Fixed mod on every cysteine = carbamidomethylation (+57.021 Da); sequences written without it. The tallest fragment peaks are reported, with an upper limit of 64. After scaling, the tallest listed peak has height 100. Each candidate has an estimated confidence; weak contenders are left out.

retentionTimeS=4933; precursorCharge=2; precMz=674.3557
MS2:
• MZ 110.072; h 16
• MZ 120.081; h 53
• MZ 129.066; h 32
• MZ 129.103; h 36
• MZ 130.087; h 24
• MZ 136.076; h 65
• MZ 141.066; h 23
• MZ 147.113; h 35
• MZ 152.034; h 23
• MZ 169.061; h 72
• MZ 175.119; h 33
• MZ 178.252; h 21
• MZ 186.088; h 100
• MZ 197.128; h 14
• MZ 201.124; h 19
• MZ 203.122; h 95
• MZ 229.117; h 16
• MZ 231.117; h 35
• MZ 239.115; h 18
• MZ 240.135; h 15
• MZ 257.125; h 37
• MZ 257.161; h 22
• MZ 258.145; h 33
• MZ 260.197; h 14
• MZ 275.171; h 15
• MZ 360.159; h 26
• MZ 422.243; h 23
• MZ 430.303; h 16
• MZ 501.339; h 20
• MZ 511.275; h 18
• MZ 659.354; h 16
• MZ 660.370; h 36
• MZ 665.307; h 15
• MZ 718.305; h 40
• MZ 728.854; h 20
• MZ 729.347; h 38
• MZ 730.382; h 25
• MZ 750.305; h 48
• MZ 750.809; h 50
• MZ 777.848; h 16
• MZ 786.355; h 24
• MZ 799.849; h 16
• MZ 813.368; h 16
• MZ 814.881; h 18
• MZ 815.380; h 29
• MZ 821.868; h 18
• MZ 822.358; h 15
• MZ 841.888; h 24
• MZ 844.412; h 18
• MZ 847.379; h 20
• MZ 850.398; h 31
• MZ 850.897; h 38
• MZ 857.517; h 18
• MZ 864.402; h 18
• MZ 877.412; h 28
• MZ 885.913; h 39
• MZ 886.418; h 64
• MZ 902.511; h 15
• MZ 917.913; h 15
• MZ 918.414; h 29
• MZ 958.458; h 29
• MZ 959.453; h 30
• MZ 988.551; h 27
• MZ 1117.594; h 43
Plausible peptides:
1. MVEMQEVAGILK: 0.99
Modified residues: none | Molecular formula: C58H102N14O18S2 | Share of listed intensity explained: 22% | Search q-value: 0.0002 | Precursor neutral mass: 1346.697 Da | Cleavage: one end was not made by the enzyme | Stretches of unproven order: M1-V2, Q5-V7, G9-I10
Annotation: 129.103: y1-H2O; 130.087: y1-NH3; 147.113: y1; 203.122: a2; 231.117: b2; 260.197: y2; 360.159: b3; 430.303: y4; 501.339: y5; 857.517: y8; 918.414: b8; 988.551: y9; 1117.594: y10

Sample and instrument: Biological source: Moorella thermoacetica ATCC 39073. The sample: strain: ATCC 39073. Protein cleavage by trypsin. The peptide ions were fragmented by HCD; the mass spectrometer was Orbitrap Fusion Lumos.